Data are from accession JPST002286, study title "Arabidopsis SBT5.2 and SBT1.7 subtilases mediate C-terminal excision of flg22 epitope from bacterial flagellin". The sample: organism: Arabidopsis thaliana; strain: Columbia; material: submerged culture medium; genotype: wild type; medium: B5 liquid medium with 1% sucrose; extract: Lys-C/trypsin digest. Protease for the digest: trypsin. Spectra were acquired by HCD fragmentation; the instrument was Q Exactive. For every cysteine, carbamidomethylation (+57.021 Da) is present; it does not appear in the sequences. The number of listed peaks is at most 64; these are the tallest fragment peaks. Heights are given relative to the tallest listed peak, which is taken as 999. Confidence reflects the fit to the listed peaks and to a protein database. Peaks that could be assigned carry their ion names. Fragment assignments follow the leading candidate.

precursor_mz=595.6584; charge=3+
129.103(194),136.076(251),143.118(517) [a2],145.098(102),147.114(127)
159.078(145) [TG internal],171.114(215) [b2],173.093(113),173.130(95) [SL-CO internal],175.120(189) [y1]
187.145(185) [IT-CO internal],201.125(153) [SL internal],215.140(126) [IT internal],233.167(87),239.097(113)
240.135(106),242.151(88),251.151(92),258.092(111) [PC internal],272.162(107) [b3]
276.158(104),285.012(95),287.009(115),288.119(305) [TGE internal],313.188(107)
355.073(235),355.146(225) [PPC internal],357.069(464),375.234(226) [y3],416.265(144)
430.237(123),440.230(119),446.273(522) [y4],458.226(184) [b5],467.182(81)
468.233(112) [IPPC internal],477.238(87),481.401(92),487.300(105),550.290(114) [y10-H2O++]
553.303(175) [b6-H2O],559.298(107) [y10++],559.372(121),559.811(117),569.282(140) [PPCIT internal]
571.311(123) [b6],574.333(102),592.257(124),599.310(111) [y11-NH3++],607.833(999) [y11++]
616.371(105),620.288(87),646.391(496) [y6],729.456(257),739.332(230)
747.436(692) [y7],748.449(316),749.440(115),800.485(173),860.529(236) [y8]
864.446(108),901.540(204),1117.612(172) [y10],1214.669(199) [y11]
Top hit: GITGEIPPCITSLASLR
Probability correct: 0.99
Lower-ranked matches: none close
Calculated mass: 1783.9502 Da; Share of listed intensity explained: 57%; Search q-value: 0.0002
Probably co-isolated: SSEYFIGVTAIQIVEK, 3+, precursor 595.32. Ions: 147.114 y1, 276.158 y2, 467.182 b4, 616.371 y5, 729.456 y6, 901.540 y8